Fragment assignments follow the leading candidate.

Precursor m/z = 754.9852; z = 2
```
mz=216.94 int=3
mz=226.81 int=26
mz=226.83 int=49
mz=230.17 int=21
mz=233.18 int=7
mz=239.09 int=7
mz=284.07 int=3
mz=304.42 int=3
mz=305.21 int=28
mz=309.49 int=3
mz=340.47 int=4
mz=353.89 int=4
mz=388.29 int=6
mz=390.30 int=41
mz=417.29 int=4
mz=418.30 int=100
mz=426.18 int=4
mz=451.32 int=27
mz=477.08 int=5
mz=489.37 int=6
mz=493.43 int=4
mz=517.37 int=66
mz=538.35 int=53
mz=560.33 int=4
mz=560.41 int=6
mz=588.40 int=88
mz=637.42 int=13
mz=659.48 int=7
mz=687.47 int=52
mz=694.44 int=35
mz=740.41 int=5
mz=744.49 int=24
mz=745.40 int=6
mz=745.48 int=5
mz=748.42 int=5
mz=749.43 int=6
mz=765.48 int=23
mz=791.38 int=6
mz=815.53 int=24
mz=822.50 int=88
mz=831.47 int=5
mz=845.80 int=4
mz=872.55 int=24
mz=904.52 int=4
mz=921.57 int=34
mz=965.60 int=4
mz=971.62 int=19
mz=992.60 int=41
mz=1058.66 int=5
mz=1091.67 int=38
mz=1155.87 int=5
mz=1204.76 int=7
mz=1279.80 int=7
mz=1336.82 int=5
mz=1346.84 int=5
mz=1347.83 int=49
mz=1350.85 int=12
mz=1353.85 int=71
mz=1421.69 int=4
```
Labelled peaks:
intact tag	305.21
a1+	390.30
b1+	418.30
y1+	451.32
a2+	489.37
b2+	517.37
y2+	538.35
a3+	560.41
b3+	588.40
y3+	637.42
a4+	659.48
b4+	687.47
y4+	694.44
b5+	744.49
y5+	765.48
b6+	815.53
y6+	822.50
b7+	872.55
y7+	921.57
b8+	971.62
y8+	992.60
b9+	1058.66
y9+	1091.67
Call: (tmtpro)-IVAVGAGVSK(tmtpro) (0.99)
Formula: C56[13C]14H123N13[15N]4O18
Monoisotopic mass: 1507.9583 Da
Precursor error: -1.6 ppm
Bond coverage: 9 of 9
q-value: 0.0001
Protein match: Quinone oxidoreductase (qor, Q6MQZ6)
Protein positions: 69-78
Organism: Bdellovibrio bacteriovorus
Precursor neutral mass: 1507.956 Da

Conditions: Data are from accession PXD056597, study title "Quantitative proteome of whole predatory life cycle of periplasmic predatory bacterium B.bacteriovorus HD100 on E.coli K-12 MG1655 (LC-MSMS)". Taxonomy: Bdellovibrio bacteriovorus HD100. The sample: strain: HD100 and K-12 MG1655; material: cell pellet; genotype: wild type; medium: Ca/HEPES buffer. The digesting enzyme was trypsin. The spectra were recorded on Orbitrap Fusion Lumos.